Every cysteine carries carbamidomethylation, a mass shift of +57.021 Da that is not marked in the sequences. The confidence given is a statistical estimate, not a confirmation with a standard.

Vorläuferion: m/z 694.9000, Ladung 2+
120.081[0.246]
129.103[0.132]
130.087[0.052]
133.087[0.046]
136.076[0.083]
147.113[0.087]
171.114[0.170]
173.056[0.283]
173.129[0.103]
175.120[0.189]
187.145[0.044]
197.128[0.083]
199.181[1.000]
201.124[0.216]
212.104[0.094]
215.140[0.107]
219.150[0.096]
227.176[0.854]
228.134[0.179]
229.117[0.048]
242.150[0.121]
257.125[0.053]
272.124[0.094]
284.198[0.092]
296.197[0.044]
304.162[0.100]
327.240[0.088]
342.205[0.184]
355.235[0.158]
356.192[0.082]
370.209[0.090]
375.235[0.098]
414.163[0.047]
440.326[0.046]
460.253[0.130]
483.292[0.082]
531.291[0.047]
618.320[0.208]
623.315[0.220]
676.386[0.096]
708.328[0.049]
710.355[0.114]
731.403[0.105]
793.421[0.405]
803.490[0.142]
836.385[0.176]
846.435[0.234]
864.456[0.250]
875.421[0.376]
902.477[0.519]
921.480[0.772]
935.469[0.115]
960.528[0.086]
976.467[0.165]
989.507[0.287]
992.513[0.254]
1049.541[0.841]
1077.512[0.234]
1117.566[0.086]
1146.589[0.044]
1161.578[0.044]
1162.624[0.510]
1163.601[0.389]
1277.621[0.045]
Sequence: LLLGAGAVAYGVRE, 0.99
PTMs: none
Molecular formula: C63H105N17O18
Explained intensity: 50%
Cleavages seen: 9 of 13
Observed mass: 1387.785 Da
Ion assignments: 304.162 [y2], 460.253 [y4], 623.315 [y5], 793.421 [y7], 864.456 [y8], 921.480 [y9], 992.513 [y10], 1049.541 [y11], 1162.624 [y12], 227.176 [b2], 199.181 [a2], 171.114 [LG internal], 228.134 [GAV internal], 242.150 [LGA internal], 257.125 [GAGA internal], 284.198 [LLG internal], 355.235 [LLGA internal], 136.076 [imm. Y]

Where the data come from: Sample origin: Homo sapiens. Note that fragmentation was by HCD.